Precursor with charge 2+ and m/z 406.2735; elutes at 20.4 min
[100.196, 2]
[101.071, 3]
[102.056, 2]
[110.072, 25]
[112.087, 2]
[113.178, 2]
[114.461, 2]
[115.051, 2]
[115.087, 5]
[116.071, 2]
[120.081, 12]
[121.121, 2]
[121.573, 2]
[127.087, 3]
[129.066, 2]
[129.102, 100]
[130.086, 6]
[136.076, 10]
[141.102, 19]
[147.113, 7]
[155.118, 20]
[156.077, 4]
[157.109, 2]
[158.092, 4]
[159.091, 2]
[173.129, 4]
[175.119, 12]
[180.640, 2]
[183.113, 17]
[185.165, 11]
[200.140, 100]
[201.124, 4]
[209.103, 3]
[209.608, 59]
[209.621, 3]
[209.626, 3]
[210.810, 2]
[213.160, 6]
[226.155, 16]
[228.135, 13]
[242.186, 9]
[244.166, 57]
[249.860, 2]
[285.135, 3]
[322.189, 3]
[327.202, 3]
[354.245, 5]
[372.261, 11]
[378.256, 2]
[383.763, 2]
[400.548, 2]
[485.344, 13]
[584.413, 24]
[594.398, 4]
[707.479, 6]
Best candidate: NIVLKPK
How sure: secure, 99%
Modified residues: none; Molecular formula: C38H70N10O9; Monoisotopic mass: 810.5327 Da; Mass error: -0.3 ppm; Cleavages seen: 5 of 6; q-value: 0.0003; Stretches of unproven order: N1-I2
Matched peaks: y1-H2O (129.102), y1-NH3 (130.086), y1 (147.113), a2 (200.140), y2-H2O (226.155), b2 (228.135), y2 (244.166), b3 (327.202), y3 (372.261), y4 (485.344), y5 (584.413)

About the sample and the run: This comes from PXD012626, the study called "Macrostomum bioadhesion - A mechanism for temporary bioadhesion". Sample: Macrostomum lignano. Recorded for this sample: strain: DV1. Enzyme used for proteolysis: trypsin. MS2 spectra: HCD, acquired on Q Exactive.